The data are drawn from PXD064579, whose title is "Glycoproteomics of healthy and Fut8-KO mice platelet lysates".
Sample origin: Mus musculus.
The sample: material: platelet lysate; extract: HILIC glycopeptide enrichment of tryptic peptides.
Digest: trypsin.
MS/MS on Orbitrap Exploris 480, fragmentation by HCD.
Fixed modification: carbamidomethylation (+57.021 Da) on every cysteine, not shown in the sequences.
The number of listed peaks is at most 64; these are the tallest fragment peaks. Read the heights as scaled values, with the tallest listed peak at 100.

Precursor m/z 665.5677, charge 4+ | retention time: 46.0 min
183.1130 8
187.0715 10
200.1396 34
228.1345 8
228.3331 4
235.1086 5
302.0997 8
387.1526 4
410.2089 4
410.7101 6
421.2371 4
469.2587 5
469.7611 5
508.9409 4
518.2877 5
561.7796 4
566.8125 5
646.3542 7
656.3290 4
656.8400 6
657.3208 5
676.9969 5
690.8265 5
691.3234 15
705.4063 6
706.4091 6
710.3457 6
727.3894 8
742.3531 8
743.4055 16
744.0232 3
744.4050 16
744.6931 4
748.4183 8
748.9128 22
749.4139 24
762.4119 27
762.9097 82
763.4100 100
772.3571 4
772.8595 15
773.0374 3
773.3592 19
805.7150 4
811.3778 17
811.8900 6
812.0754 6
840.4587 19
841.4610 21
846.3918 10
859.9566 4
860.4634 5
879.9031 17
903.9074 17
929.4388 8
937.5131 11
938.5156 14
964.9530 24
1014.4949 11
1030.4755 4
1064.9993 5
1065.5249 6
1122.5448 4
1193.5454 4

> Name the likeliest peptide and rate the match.
1. NLDSTTVAVHGEEIYCKSCYGKK - 0.99

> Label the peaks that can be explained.
200.14 is a2+ | 228.13 is b2+ | 710.35 is y18+++ | 742.35 is y6+ | 744.02 is y19+++ | 773.04 is y20+++ | 811.38 is y13++ | 879.90 is y14++ | 929.44 is y15++ | 964.95 is y16++ | 1014.49 is y17++ | 1030.48 is y8+ | 1065.00 is y18++ | 1193.55 is y9+
Likely co-fragmented peptide: SGPRPPLPPDRPGAGAPPPPPPSTSVR/4 at m/z 664.36, with 646.35 is y6+ | 705.41 is b7+ | 743.41 is y7+ | 840.46 is y8+ | 937.51 is y9+